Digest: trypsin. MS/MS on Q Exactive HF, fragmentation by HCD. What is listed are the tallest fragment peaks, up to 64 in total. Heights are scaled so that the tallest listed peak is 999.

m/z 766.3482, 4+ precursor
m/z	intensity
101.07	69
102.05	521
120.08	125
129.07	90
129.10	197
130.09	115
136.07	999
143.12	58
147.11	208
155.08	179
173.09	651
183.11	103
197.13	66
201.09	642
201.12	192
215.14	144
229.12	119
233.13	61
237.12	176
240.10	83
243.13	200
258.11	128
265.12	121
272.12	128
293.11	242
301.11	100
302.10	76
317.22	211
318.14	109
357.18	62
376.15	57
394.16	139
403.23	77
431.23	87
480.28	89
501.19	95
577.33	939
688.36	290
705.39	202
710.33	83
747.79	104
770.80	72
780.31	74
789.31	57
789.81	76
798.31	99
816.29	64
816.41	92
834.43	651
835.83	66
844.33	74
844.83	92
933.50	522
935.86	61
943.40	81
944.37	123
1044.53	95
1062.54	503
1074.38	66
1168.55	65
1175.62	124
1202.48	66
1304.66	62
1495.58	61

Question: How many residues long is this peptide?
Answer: 27 residues long.

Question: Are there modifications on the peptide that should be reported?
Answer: None.

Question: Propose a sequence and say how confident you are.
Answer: AEAGGDGEEEEKYETYEIEVEQPYGLK (secure, 99%)

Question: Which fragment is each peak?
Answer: Imm-Q at 101.07, Imm-E at 102.05, internal-AG at 129.07, y1-18 at 129.10, y1-17 at 130.09, Imm-Y at 136.07, y1 at 147.11, a2 at 173.09, b2 at 201.09, internal-EV-28 at 201.12, internal-EI-28 at 215.14, internal-EV at 229.12, internal-TY-28 at 237.12, internal-EQ-18 at 240.10, internal-EI at 243.13, internal-EQ at 258.11, internal-TY at 265.12, b3 at 272.12, internal-YE at 293.11, internal-AGGD at 301.11, internal-DGE at 302.10, y3 at 317.22, internal-PYG at 318.14, internal-VEQ at 357.18, internal-YET-18 at 376.15, internal-YET at 394.16, internal-PYGL at 431.23, y4 at 480.28, b6 at 501.19, y5 at 577.33, y6-17 at 688.36, y6 at 705.39, b14^2 at 747.79, b15-18^2 at 789.31, b15-17^2 at 789.81, b15^2 at 798.31, b9 at 816.29, y7-18 at 816.41, y7 at 834.43, y8 at 933.50, b17-17^2 at 935.86, b17^2 at 944.37, y9-18 at 1044.53, y9 at 1062.54, b11 at 1074.38, y10 at 1175.62, b12 at 1202.48, y11 at 1304.66

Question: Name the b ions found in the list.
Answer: b2, b3, b6, b9, b11, b12, b14, b15 and b17.

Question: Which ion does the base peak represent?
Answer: m/z: 136.07 | Ion: Imm-Y | Description: the immonium ion of tyrosine